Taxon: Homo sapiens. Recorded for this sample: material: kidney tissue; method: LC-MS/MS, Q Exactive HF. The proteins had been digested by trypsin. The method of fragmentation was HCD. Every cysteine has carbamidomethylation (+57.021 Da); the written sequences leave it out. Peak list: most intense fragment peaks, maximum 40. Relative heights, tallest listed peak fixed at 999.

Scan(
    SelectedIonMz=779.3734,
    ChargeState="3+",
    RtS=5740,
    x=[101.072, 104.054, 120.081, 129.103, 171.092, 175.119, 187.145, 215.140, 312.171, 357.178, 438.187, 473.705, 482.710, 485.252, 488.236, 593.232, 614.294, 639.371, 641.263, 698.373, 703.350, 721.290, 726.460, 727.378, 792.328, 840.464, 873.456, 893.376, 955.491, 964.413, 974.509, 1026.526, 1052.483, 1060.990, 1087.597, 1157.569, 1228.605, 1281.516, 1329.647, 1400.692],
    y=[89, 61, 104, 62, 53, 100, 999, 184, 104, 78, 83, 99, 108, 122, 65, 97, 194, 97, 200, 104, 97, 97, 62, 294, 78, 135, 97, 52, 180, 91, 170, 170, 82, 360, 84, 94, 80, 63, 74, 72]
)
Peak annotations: 101.072 is immonium Q, 104.054 is immonium M, 120.081 is immonium F, 175.119 is y1, 187.145 is a2, 215.140 is b2, 485.252 is y3, 593.232 is internal PNDEH, 614.294 is y4, 721.290 is internal PNDEHQ, 727.378 is y5, 840.464 is y6, 955.491 is y7, 1026.526 is y8, 1052.483 is y18-NH3++, 1060.990 is y18++, 1157.569 is y9, 1228.605 is y10, 1329.647 is y11, 1400.692 is y12
Match: TIPNDEHQATAMADIIEYFR isolated at M+1 (probable)
Molecular formula: C102H155N27O34S
Cleavages seen: 12 of 19
Observed mass: 2335.098 Da (M+1 peak)
Order taken from the database: T1-I2, P3-Q8, Y18-F19